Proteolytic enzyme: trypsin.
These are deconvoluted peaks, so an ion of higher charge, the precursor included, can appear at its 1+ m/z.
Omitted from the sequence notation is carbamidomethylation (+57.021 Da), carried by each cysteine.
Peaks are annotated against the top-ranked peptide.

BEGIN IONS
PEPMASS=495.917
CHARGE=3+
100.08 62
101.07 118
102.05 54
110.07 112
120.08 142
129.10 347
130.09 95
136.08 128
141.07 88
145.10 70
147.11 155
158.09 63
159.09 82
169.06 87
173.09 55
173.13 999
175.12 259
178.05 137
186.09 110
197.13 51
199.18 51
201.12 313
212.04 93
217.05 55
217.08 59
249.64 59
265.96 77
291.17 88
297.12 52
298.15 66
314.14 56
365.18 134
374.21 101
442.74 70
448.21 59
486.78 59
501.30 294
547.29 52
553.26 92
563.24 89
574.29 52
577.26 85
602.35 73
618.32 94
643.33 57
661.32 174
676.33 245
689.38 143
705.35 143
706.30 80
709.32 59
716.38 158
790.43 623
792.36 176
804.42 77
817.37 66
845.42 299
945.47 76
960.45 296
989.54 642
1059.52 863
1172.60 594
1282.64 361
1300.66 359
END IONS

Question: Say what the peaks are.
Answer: 101.07 is imm. Q, 102.05 is imm. E, 158.09 is a2, 169.06 is b2-NH3, 175.12 is y1, 186.09 is b2, 297.12 is b3-NH3, 314.14 is b3, 374.21 is y3, 716.38 is y6, 845.42 is y7, 960.45 is y8, 1059.52 is y9, 1172.60 is y10, 1282.64 is y11-H2O, 1300.66 is y11

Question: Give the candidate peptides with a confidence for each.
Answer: ANQIVDEARDQAR - 0.99

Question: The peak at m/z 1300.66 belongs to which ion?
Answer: m/z 1300.66 is assigned as y11, that is, the last 11 residues (QIVDEARDQAR), charge 1+.

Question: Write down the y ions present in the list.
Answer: y1, y3, y6, y7, y8, y9, y10 and y11.